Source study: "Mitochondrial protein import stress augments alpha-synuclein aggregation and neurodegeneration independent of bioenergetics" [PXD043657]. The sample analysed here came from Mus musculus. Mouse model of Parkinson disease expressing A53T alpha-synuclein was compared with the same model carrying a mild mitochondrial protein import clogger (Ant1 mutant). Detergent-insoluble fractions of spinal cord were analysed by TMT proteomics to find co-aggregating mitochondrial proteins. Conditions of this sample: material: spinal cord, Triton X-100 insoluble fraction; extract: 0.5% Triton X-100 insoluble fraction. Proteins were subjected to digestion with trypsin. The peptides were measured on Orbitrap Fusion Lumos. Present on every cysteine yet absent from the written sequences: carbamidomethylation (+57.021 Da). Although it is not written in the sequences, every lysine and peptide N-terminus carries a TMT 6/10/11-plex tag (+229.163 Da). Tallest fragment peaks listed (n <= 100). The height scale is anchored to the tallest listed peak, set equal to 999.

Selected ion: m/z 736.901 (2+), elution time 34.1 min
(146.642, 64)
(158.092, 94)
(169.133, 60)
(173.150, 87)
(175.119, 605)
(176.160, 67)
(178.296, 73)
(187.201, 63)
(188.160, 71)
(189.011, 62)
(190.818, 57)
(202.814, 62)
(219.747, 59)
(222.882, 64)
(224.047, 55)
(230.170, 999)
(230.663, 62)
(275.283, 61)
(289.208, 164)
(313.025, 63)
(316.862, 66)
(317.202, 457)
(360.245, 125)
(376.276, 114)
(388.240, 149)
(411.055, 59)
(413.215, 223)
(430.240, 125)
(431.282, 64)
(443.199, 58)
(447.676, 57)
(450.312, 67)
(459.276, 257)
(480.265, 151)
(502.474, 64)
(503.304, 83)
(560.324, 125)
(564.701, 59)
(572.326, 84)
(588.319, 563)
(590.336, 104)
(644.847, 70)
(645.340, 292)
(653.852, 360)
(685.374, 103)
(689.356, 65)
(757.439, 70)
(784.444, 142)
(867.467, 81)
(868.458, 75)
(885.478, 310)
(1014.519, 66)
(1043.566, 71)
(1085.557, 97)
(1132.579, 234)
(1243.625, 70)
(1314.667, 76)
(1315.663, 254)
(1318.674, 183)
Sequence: SAAEPVASTPASR
ID confidence: 0.99
Next best: none
Calculated monoisotopic mass: 1471.7834 Da; Backbone bonds with an ion: 8 of 12; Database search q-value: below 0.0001; Neutral mass: 1471.787 Da; Residues the ladder does not order: A7-T9, P10-S12
Annotation: 230.170 is cleaved tag; 175.119 is y1; 588.319 is b4; 317.202 is b1; 885.478 is y9; 459.276 is b3; 413.215 is y4-NH3; 289.208 is a1; 388.240 is b2; 784.444 is b6; 430.240 is y4; 360.245 is a2; 560.324 is a4; 685.374 is b5; 1085.557 is y11; 158.092 is y1-NH3; 867.467 is y9-H2O; 868.458 is y9-NH3; 1043.566 is b9; 1014.519 is y10; 689.356 is y7; 431.282 is a3